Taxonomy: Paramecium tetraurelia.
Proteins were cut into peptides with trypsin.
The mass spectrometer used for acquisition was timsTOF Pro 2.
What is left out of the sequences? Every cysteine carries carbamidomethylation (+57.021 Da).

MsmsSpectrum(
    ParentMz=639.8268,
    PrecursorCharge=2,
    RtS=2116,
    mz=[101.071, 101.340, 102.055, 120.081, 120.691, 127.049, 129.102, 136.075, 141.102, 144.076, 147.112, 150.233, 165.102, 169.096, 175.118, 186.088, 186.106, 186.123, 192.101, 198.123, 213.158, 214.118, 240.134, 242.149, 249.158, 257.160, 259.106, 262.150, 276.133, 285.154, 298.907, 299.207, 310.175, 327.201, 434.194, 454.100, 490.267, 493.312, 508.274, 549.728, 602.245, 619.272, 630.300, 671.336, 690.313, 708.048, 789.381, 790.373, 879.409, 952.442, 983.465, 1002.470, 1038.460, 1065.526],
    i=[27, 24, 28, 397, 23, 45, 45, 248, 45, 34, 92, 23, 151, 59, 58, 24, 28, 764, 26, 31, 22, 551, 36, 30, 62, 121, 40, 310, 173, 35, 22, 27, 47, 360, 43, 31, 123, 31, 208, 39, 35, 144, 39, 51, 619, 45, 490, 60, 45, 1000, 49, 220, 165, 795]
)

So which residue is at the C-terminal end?
Arginine, symbol R.

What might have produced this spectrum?
NVLYVANAGDSR, confident

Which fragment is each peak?
175.118 [y(1)], 262.150 [y(2)], 434.194 [y(4)], 619.272 [y(6)], 690.313 [y(7)], 789.381 [y(8)], 952.442 [y(9)], 1065.526 [y(10)], 214.118 [b(2)], 327.201 [b(3)], 490.267 [b(4)], 602.245 [y(6)-NH3], 310.175 [b(3)-NH3], 186.123 [a(2)], 299.207 [a(3)], 186.088 [int(AN)], 213.158 [int(VL)], 285.154 [int(VAN)], 136.075 [imm. Y]

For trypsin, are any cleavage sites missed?
Missed sites: 0.

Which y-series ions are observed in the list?
y1, y2, y4, y6, y7, y8, y9 and y10.

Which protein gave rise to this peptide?
Probable protein phosphatase 2C 4 (GSPATT00020181001, A0DTY1), residues 136 to 147; it is shared, with other genes numbering 1.

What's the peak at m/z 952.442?
Assignment for m/z 952.442: y(9), i.e. the last 9 residues (YVANAGDSR), charge 1+.